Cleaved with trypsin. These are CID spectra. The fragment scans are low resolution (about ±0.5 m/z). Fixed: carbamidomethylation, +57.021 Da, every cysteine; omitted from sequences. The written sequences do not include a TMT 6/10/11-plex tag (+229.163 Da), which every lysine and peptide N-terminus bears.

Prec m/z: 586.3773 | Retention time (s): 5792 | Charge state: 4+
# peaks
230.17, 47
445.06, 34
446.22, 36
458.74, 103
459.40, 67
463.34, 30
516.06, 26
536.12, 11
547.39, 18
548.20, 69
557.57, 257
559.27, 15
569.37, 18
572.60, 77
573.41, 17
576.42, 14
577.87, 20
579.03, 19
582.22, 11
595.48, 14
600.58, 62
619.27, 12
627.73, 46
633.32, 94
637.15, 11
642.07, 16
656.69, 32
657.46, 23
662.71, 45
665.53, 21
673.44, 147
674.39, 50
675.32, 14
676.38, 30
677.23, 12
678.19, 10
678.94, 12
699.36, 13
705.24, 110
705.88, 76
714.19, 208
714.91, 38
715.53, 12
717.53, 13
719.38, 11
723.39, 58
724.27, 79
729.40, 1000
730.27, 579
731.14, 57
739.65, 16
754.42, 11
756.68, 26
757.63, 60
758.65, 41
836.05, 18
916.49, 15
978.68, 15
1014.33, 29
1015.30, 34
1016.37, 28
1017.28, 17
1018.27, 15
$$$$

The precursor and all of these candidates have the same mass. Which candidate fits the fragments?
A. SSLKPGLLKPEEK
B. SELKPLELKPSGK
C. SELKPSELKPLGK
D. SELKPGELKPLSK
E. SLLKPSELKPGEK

Result: D, SELKPGELKPLSK.

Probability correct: 0.99
Matched peaks: 463.34 y2, 673.44 y4, 516.06 y5(2+), 572.60 y6(2+), 665.53 y8(2+), 714.19 y9(2+), 633.32 y11(3+), 446.22 b2, 458.74 b4(2+), 600.58 b7(2+), 557.57 b9(3+), 705.24 y9-H2O(2+), 674.39 y4 13C